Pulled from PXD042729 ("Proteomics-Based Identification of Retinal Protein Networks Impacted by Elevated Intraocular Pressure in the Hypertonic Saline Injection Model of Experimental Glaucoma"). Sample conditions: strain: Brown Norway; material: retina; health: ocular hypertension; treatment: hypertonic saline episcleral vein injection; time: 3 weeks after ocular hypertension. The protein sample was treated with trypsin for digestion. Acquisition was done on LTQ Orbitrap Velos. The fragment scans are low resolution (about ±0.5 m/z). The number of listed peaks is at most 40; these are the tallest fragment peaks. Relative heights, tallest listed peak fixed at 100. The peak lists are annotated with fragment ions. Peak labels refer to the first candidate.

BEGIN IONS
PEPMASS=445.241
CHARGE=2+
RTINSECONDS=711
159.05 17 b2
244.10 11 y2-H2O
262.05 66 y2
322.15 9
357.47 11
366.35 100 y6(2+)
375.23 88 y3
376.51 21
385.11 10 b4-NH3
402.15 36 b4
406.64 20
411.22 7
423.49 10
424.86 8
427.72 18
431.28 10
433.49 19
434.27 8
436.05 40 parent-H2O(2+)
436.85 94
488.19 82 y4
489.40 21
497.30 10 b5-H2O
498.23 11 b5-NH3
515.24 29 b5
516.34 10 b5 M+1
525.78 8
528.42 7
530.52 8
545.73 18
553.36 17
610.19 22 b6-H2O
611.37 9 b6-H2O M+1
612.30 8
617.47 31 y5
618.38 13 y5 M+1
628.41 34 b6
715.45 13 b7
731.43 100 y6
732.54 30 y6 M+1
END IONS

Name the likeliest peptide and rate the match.
#1 SANEILSR [very strong, 99%]